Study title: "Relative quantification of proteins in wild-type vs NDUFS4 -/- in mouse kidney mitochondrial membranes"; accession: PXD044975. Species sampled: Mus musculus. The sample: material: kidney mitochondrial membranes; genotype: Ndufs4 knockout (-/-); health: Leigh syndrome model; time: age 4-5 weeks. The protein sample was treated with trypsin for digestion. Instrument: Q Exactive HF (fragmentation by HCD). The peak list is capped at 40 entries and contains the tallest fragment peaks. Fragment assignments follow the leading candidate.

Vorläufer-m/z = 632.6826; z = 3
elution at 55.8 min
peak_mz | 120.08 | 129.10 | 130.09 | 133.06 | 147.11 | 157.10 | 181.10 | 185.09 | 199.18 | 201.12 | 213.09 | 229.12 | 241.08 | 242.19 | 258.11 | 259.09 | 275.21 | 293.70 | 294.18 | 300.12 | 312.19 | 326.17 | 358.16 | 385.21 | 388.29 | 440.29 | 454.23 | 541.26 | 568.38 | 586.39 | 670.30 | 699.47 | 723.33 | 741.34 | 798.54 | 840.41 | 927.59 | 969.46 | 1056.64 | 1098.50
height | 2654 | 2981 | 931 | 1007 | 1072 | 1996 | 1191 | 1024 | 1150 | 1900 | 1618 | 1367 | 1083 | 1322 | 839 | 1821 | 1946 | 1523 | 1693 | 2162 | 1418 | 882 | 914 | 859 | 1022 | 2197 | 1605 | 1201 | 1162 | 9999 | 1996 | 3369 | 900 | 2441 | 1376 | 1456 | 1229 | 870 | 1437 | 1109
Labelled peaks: 147.11 -> y1+, 275.21 -> y2+, 388.29 -> y3+, 586.39 -> y5+, 293.70 -> y5++, 699.47 -> y6+, 798.54 -> y7+, 927.59 -> y8+, 1056.64 -> y9+, 185.09 -> b2+, 300.12 -> b3+, 541.26 -> b5+, 670.30 -> b6+, 741.34 -> b7+, 840.41 -> b8+, 969.46 -> b9+, 1098.50 -> b10+, 129.10 -> y1-H2O+, 130.09 -> y1-NH3+, 568.38 -> y5-H2O+, 723.33 -> b7-H2O+, 157.10 -> a2+, 201.12 -> int DL-CO, 213.09 -> int PD, 229.12 -> int DL, 241.08 -> int EE-H2O, 242.19 -> int LK, 258.11 -> int QE, 259.09 -> int EE, 312.19 -> int LPT, 326.17 -> int PDL, 358.16 -> int VEE, 440.29 -> int PTLK, 454.23 -> int PDLQ
Peptide call: SPDLQEAVEEVLPTLKK (0.98)
Chemical formula: C84H142N20O29; Error: +0.4 ppm; Intensity explained: 88%; Protein: Long-chain fatty acid transport protein 2 (Slc27a2, O35488); Location: 158-174; Organism: Mus musculus; Observed mass: 1895.026 Da; Peptide ends: one end was not made by the enzyme; Residues whose order the peaks leave open: S1-P2, L4-Q5, P13-T14